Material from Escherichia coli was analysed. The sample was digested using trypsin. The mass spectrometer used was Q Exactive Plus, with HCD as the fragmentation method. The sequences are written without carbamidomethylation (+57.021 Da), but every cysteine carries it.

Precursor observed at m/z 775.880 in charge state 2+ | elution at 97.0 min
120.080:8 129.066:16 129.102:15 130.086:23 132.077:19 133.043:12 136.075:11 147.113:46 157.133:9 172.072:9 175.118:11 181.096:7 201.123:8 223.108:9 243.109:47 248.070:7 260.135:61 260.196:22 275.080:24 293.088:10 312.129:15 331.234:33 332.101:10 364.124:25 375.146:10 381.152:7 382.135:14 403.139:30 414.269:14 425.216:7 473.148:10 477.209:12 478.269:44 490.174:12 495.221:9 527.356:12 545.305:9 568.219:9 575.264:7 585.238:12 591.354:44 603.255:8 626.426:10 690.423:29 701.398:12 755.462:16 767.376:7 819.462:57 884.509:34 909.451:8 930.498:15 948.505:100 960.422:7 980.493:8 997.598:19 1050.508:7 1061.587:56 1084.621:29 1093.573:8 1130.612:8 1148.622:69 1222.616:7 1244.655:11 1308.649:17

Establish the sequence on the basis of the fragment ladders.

The precursor's neutral mass is 1549.745 Da, given m/z 775.880 and charge 2+.

Start at 19.018 (water plus a proton) and follow the y series from the C-terminus:
y1 147.113: +128.095 = K
y2 260.196: +113.083 = L/I
y3 331.234: +71.038 = A
y4 478.269: +147.035 = M(+15.99)
y5 591.354: +113.085 = L/I
y6 690.423: +99.069 = V
y7 819.462: +129.039 = E
y8 948.505: +129.043 = E
y9 1061.587: +113.082 = L/I
y10 1148.622: +87.035 = S
y11 1308.649: +160.027 = C(+57.02)
The last y ion falls 242.10 short of MH+, which corresponds to a gap that may be N + Q (this step gives no order)

The b series goes from the N-terminus, and its starting value is a proton (1.007):
b ion 129.066: +128.059 = a gap that may be Q, or A + G (this step gives no order)
b ion 243.109: +114.043 = N
b ion 403.139: +160.030 = C(+57.02)
b ion 490.174: +87.035 = S
b ion 603.255: +113.081 = L/I

The steps fix <gap 128.059>NCSLEEVLM[+15.9949]ALK, where a mass stands for residues that they leave open. Each L may be isoleucine.

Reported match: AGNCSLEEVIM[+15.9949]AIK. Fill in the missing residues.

Gap 128.059 -> AG (128.059)
The whole peptide comes to 1549.748 Da, against 1549.745 measured.

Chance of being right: 0.99
Peak annotations: 129.066 = b2; 129.102 = y1-H2O; 130.086 = y1-NH3; 133.043 = Imm-C(cam); 147.113 = y1; 172.072 = int. GN; 201.123 = int. SL; 243.109 = b3; 248.070 = int. CS; 260.196 = y2; 275.080 = int. NC; 331.234 = y3; 332.101 = int. GNC; 375.146 = a4; 403.139 = b4; 414.269 = y4-CH4SO; 473.148 = b5-NH3; 478.269 = y4; 490.174 = b5; 527.356 = y5-CH4SO; 585.238 = b6-H2O; 591.354 = y5; 603.255 = b6; 626.426 = y6-CH4SO; 690.423 = y6; 755.462 = y7-CH4SO; 767.376 = parent-NH3 2+; 819.462 = y7; 884.509 = y8-CH4SO; 930.498 = y8-H2O; 948.505 = y8; 997.598 = y9-CH4SO; 1061.587 = y9; 1084.621 = y10-CH4SO; 1130.612 = y10-H2O; 1148.622 = y10; 1244.655 = y11-CH4SO; 1308.649 = y11